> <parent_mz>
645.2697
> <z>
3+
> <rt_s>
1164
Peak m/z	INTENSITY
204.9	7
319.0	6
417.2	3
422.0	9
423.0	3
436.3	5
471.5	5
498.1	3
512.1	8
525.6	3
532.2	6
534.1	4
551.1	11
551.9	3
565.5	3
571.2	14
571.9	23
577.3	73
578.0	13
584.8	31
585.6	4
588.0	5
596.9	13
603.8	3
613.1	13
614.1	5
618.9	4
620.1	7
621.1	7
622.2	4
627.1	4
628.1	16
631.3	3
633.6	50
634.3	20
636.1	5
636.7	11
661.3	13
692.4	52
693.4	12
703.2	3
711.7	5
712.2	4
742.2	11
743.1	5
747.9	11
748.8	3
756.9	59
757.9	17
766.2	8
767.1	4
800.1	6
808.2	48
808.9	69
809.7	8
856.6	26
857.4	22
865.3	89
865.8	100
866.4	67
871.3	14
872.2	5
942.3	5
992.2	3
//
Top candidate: GFNCESKPEAEETCFDK
Reliability: 0.99
Other candidates: nothing close
Formula: C81H120N20O31S2
Monoisotopic mass: 1932.7870 Da
Precursor mass error: +0.2 ppm
Cleavages seen: 10 of 16
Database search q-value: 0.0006
Protein match: Fibronectin (FN1, P02751)
Location: 84-100
Protein's organism: Homo sapiens
Neutral mass: 1932.787 Da
Fragment annotation: 319.0 is b3; 422.0 is b4; 423.0 is b4 isotope; 471.5 is y8++; 512.1 is y4; 532.2 is b10++; 534.1 is b5-NH3; 551.1 is b5; 551.9 is b5 isotope; 577.3 is y15+++; 584.8 is y10++; 596.9 is b11++; 613.1 is y5; 614.1 is y5 isotope; 620.1 is b6-H2O; 661.3 is b12++; 692.4 is y12++; 711.7 is b13++; 742.2 is y6; 743.1 is y6 isotope; 747.9 is y13-H2O++; 756.9 is y13++; 766.2 is b7; 767.1 is b7 isotope; 808.2 is y14++; 865.8 is y15++; 871.3 is y7; 872.2 is y7 isotope; 942.3 is y8; 992.2 is b9

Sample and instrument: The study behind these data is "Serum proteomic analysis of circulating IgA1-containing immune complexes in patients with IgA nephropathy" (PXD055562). Species sampled: Homo sapiens. The sample: material: blood serum; extract: polymeric IgA1 fraction. Protease used: trypsin. Data acquired on LTQ Orbitrap Velos. Expect fragment mass errors of up to 0.5 m/z.